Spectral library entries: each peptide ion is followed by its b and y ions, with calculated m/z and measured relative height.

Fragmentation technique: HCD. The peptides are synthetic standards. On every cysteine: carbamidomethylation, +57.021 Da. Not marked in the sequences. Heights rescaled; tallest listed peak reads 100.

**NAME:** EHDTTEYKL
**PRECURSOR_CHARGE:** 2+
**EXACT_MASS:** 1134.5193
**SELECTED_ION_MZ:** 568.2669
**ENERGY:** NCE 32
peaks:
(876.337 47.0) b7
(869.425 65.0) y7
(754.398 18.0) y6
(713.274 67.0) b6
(653.350 9.0) y5
(584.231 23.0) b5
(552.303 7.0) y4
(503.746 39.0) y8²⁺
(502.720 25.0) b8²⁺
(483.183 21.0) b4
(423.260 40.0) y3
(382.136 40.0) b3
(267.109 100.0) b2
(260.197 82.0) y2
(132.102 10.0) y1

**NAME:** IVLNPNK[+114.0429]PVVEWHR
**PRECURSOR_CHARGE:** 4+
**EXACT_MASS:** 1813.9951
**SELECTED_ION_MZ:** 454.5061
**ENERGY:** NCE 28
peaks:
(1164.627 2.0) y8
(922.489 25.0) y7
(825.437 5.0) y6
(801.929 2.0) y12²⁺
(745.387 17.0) y11²⁺
(726.368 24.0) y5
(688.365 100.0) y10²⁺
(639.839 6.0) y9²⁺
(627.300 23.0) y4
(582.817 10.0) y8²⁺
(567.978 2.0) y13³⁺
(534.955 2.0) y12³⁺
(498.257 19.0) y3
(497.260 8.0) y11³⁺
(461.748 26.0) y7²⁺
(459.246 32.0) y10³⁺
(440.287 4.0) b4
(413.222 1.0) y6²⁺
(363.688 4.0) y5²⁺
(326.244 3.0) b3
(314.154 2.0) y4²⁺
(312.178 7.0) y2
(308.168 3.0) y7³⁺
(249.632 4.0) y3²⁺
(213.160 31.0) b2
(175.119 6.0) y1

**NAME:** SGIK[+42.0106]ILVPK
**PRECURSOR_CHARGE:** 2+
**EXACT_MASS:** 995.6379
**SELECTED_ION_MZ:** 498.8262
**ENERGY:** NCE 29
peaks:
(909.613 1.0) y8
(852.592 6.0) y7
(753.487 7.0) b7
(739.508 48.0) y6
(654.419 16.0) b6
(569.402 25.0) y5
(541.334 18.0) b5
(456.318 11.0) y4
(455.310 4.0) y8²⁺
(428.250 19.0) b4
(426.799 17.0) y7²⁺
(370.257 7.0) y6²⁺
(343.234 26.0) y3
(258.145 8.0) b3
(244.166 100.0) y2
(147.113 8.0) y1
(145.061 5.0) b2

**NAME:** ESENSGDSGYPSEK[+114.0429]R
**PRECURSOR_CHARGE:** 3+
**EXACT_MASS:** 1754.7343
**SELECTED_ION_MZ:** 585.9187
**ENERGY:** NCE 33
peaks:
(1037.501 2.0) y8
(950.469 4.0) y7
(893.448 3.0) y6
(863.301 3.0) b9
(730.384 100.0) y5
(719.248 1.0) b7
(648.794 2.0) y11²⁺
(633.331 24.0) y4
(605.278 1.0) y10²⁺
(547.199 1.0) b5
(546.299 7.0) y3
(519.254 1.0) y8²⁺
(447.227 4.0) y6²⁺
(417.257 12.0) y2
(365.696 79.0) y5²⁺
(217.082 3.0) b2
(175.119 4.0) y1